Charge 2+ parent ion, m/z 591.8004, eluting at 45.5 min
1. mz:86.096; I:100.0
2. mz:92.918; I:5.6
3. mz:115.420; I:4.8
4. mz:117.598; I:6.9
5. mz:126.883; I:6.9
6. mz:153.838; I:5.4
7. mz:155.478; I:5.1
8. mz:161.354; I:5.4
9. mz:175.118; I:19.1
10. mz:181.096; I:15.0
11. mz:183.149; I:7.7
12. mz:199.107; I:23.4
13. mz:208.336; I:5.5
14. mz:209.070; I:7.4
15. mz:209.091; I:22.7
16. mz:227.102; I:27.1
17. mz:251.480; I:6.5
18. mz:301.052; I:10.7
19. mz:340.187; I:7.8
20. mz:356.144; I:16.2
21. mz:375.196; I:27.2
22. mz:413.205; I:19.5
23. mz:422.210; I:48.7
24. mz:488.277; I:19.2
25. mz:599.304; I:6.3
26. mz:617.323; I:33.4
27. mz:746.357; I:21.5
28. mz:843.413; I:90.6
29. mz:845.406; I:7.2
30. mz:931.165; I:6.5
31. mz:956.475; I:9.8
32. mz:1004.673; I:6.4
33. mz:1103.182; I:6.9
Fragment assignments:
86.096  immonium L/I
175.118  y1
199.107  a2
209.091  b2-H2O
227.102  b2
340.187  b3
356.144  internal PEE
375.196  y3
413.205  y7-H2O^2+
422.210  y7^2+
488.277  y4
599.304  y5-H2O
617.323  y5
746.357  y6
843.413  y7
Peptide matches:
1. EPLPEEIAER 99%
Modified residues: none; Elemental formula: C51H83N13O19; Calculated monoisotopic mass: 1181.5928 Da; Cleavages seen: 7 of 9; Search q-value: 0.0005; Protein: RNA polymerase sigma factor SigA (rpoD, A0A0K2G9K6); Residues: 468-477; Measured neutral mass: 1181.586 Da; Order not fixed by the main ion series: E1-P2, A8-E9

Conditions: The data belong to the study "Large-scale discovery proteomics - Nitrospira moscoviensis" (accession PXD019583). Source species: Nitrospira moscoviensis. Sample conditions: run type: fraction series; strain: M-1; genome: NZ_CP011801.1; material: cells; medium: NOB mineral salts medium with nitrite; setting: membrane bioreactor, steady state; extract: soluble protein fraction, high pH reversed-phase fractionated; fraction: high pH fraction 1. Protein cleavage by trypsin. Acquisition was done on Q Exactive.